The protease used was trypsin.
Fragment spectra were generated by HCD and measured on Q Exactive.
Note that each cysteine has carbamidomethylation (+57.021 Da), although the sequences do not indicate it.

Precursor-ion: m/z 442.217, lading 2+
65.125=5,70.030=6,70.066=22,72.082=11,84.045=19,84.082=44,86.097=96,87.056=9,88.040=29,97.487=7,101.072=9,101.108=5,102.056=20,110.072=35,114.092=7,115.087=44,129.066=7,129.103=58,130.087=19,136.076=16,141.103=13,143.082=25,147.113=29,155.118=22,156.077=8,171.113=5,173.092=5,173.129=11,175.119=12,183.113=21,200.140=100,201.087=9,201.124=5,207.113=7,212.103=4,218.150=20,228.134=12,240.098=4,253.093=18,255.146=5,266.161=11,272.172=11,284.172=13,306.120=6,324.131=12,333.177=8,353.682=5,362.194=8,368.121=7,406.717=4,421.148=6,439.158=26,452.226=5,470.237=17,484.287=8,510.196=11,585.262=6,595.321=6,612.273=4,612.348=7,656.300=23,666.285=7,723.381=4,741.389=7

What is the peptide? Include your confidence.
NIADHDAK
Confidence: 99%

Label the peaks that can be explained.
84.08  immonium K-NH3
86.10  immonium L/I
87.06  a1
88.04  immonium D
101.11  immonium K
110.07  immonium H
129.10  y1-H2O
130.09  y1-NH3
147.11  y1
200.14  a2
201.12  y2-NH3
218.15  y2
228.13  b2
324.13  internal-ADH
333.18  y3
368.12  internal-DHD
439.16  internal-ADHD
452.23  y4-H2O
470.24  y4
585.26  y5
656.30  y6
666.29  b6